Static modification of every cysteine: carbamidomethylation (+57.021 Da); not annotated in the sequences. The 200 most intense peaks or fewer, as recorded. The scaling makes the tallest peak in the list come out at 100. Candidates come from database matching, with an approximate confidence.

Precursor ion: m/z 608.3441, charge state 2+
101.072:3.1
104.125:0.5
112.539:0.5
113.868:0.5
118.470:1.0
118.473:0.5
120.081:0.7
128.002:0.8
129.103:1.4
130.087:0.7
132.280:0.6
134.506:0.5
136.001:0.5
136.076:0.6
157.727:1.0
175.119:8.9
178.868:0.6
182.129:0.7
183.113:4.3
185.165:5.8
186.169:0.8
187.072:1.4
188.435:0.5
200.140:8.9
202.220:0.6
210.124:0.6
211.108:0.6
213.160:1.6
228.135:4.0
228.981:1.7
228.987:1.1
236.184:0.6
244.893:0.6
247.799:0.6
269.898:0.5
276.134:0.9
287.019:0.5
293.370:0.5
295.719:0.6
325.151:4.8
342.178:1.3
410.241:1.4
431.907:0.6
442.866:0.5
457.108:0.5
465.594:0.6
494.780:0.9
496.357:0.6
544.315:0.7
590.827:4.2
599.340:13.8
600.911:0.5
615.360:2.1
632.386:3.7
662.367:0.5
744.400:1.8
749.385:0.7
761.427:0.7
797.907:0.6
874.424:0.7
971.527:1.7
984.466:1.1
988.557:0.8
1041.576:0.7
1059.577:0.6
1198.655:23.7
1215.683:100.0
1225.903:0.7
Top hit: QVNLESLTRR
Match probability: 90%
Runners-up: none in contention
Mods: none; Molecular formula: C50H90N18O17; Theoretical neutral mass: 1214.6731 Da; Cleavages seen: 6 of 9; Neutral mass: 1214.674 Da; Stretches of unproven order: S6-R9
Fragment ions:
mz,ion
101.072,a1
175.119,y1
200.140,a2
210.124,b2-H2O
211.108,b2-NH3
228.135,b2
325.151,b3-NH3
342.178,b3
494.780,y8^2+
544.315,y9^2+
599.340,precursor-H2O^2+
615.360,y5-NH3
632.386,y5
744.400,y6-NH3
761.427,y6
971.527,y8-NH3
988.557,y8
1041.576,b9
1215.683,precursor

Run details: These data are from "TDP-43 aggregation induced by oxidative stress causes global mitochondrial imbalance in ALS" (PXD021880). The sample comes from Mus musculus. Peptides were generated by digestion with trypsin. Data were collected on Q Exactive HF. Multiply charged fragments may be listed at their singly charged m/z, since the data were charge-deconvoluted.